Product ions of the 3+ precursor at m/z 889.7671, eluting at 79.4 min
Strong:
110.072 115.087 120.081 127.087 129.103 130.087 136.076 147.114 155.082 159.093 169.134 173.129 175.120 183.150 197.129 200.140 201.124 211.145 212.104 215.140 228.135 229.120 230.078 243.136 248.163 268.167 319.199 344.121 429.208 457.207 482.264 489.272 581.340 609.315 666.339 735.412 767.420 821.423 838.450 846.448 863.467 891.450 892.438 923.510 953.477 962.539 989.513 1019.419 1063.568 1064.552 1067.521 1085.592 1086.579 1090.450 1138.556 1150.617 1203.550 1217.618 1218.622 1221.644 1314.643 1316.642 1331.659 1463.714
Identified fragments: 120.081 [imm. F], 129.103 [y1-H2O], 130.087 [y1-NH3], 147.114 [y1], 230.078 [b2], 344.121 [b3], 429.208 [a4], 457.207 [b4], 489.272 [y4], 735.412 [y6], 846.448 [y7-NH3], 863.467 [y7], 962.539 [y8], 1063.568 [y9], 1150.617 [y10], 1221.644 [y11]
Match: DNNILEEFSAANQASTVQFVENVK
Match probability: 0.90
PTMs: none; Chemical formula: C115H179N31O42; Cleavages seen: 11 of 23; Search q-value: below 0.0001; Measured neutral mass: 2666.279 Da; Residues whose order the peaks leave open: D1-N2, L5-Q13, F19-V20, E21-V23

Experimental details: The protease here was trypsin. Ions fragmented via HCD.